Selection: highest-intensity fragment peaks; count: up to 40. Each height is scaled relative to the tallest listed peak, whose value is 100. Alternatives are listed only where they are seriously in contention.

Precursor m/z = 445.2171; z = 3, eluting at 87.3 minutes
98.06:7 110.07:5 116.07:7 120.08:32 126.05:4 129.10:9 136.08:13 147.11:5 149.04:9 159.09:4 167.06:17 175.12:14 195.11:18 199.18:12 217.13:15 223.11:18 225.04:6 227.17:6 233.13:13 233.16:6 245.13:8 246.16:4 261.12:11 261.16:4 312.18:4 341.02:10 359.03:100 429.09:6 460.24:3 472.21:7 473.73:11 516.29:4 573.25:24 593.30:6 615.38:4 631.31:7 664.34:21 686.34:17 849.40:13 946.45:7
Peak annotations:
175.12	y1+ +R
312.18	y2+ +H
472.21	y3+ +C[Carbamidomethyl]
573.25	y4+ +T
686.34	y5+ +I
849.40	y6+ +Y
946.45	y7+ +P
473.73	y7++
223.11	b2-H2O+
116.07	a1+
110.07	imm H
120.08	imm F
136.08	imm Y
Best hit: [Acetyl]-TPFPYITC[Carbamidomethyl]HR (90%)
PTMs: acetylation on the N-terminus and carbamidomethylation on C8; Molecular formula: C61H88N16O16S; Calculated monoisotopic mass: 1332.6285 Da; Bond coverage: 7 of 9; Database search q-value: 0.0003; Protein: Drebrin (Dbn1, Q9QXS6); Organism: Mus musculus; Residues the ladder does not order: T1-F3

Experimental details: Organism(s): Mus musculus. Conditions of this sample: material: whole brain lysate immunoprecipitate; treatment: anti-Gαo IP, GDP; dose: 100 µM nucleotide; extract: gel plug in-gel tryptic digest. Protein cleavage by trypsin. Note that the instrument was Q Exactive Plus.